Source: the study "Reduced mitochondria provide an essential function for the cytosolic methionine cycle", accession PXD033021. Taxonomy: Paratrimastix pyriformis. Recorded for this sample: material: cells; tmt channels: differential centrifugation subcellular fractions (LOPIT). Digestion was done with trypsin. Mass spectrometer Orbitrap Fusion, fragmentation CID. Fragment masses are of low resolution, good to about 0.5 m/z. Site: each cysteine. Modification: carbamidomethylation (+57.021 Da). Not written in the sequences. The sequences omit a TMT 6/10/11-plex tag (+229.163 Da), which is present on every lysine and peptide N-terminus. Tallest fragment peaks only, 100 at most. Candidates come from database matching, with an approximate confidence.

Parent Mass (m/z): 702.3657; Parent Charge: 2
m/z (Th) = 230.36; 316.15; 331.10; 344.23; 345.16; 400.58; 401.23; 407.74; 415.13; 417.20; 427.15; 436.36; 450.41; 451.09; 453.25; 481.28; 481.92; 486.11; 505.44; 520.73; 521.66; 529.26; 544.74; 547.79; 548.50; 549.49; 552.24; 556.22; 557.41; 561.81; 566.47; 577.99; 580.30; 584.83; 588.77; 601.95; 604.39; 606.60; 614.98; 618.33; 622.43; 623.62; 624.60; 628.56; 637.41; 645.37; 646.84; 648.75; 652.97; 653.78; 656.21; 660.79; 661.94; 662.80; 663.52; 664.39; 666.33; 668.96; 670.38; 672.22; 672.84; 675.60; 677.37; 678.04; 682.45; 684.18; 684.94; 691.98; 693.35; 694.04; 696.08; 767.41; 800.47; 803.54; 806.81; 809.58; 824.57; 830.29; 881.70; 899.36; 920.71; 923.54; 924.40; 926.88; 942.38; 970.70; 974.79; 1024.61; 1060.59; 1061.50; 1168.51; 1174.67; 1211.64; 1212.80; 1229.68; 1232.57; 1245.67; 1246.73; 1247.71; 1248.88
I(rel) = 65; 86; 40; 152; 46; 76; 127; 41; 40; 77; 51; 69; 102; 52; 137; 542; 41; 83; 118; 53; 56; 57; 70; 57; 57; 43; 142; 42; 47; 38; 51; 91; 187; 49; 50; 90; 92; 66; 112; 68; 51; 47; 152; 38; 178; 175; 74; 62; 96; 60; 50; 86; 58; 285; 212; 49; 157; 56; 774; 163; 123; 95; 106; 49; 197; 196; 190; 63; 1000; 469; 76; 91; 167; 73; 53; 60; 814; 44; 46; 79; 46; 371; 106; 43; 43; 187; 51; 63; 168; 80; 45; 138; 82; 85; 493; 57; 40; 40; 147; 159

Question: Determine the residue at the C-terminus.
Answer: Arginine (R)

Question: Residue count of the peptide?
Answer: Residue count: 11.

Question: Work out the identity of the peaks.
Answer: y6 at 604.39, y7 +Y at 767.41, y8 +G at 824.57, y9 +V at 923.54, y10 +H at 1060.59, b1 +N at 344.23, b2 +H at 481.28, b3 +V at 580.30, b4 +G at 637.41, b5 +Y at 800.47, b6^2 +V at 450.41, b7 +A at 970.70, b10 +SGD at 1229.68, y4-NH3 at 417.20, b10-H2O at 1211.64, a1 at 316.15, a2 or y9-H2O^2 at 453.25, precursor-H2O^2 at 693.35, y9 isotope at 924.40, y10 isotope at 1061.50

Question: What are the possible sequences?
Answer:
1. NHVGYVASGDR [0.99]

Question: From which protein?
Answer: Uncharacterized protein (PAPYR_12402, A0ABQ8U8Q1), residues 21 to 31.